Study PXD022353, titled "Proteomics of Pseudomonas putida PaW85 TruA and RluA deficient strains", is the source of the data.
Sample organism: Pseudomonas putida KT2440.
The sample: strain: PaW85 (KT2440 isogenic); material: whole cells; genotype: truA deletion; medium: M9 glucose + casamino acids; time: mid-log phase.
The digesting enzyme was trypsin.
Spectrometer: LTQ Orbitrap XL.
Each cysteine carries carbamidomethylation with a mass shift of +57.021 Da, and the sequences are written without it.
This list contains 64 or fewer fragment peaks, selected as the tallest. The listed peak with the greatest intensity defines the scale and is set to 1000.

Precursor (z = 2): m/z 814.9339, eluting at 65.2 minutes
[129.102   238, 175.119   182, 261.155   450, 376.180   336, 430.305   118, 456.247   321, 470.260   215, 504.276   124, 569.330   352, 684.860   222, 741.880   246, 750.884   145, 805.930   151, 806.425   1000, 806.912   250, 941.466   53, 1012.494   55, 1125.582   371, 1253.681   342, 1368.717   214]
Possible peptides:
1) SERGPTAIEAIKDNK, probability 90%
Modified residues: none; Molecular formula: C68H117N21O25; Explained intensity: 71%; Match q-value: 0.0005; Protein: Fumarate hydratase class I (PP_0897, Q88PF3); Organism: Pseudomonas putida; Precursor neutral mass: 1627.853 Da; Order taken from the database: S1-E9
Assignments:
[129.102   238 <y1-H2O>, 175.119   182 <unknown>, 261.155   450 <y2>, 376.180   336 <y3>, 430.305   118 <unknown>, 456.247   321 <unknown>, 470.260   215 <unknown>, 504.276   124 <y4>, 569.330   352 <unknown>, 684.860   222 <b13++>, 741.880   246 <b14++>, 750.884   145 <unknown>, 805.930   151 <parent-H2O++>, 806.425   1000 <parent-NH3++>, 806.912   250 <unknown>, 941.466   53 <b9>, 1012.494   55 <b10>, 1125.582   371 <b11>, 1253.681   342 <b12>, 1368.717   214 <b13>]